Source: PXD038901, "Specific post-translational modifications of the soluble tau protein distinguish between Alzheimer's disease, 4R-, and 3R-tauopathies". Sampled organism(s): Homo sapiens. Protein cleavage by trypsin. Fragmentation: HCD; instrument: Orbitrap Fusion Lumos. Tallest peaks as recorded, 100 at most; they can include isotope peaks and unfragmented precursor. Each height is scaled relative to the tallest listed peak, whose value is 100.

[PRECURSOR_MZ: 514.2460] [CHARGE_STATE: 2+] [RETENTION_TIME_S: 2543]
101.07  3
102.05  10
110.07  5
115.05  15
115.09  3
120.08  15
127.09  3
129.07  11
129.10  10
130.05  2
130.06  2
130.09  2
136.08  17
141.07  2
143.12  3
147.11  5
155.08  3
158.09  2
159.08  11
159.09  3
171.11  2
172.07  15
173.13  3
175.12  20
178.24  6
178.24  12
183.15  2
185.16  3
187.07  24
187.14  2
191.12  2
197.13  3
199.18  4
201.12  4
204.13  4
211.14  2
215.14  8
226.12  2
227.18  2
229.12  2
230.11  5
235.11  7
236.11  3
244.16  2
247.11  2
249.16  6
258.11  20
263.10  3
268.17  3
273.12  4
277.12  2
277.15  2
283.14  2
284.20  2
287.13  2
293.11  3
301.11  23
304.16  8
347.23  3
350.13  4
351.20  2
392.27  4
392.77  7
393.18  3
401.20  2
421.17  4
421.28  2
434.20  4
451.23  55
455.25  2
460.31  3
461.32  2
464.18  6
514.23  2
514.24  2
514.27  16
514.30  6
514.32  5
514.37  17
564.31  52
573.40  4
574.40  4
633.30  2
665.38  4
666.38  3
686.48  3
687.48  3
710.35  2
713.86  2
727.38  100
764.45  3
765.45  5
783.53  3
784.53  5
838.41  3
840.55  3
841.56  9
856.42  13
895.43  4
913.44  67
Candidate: [+43.0058]-AGEYIFER - 90%
Modified residues: carbamylation on the N-terminus; Elemental formula: C46H66N12O15; Mass error: +0.4 ppm; Cleavages seen: 7 of 7; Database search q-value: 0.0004; Organism: Homo sapiens; Neutral mass: 1026.477 Da; Residues whose order the peaks leave open: none
Fragment matches:
Imm-E	102.05
b1	115.05
Imm-F	120.08
Imm-Y	136.08
y1-17	158.09
internal GE-28	159.08
b2	172.07
y1	175.12
internal GE	187.07
internal YI-28	249.16
a3	273.12
internal FE	277.12
internal YI	277.15
y2-17	287.13
internal EY	293.11
b3	301.11
y2	304.16
internal GEY	350.13
y3-17	434.20
y3	451.23
b4	464.18
y4	564.31
y5-17	710.35
y5	727.38
y6-18	838.41
y6	856.42
y7-18	895.43
y7	913.44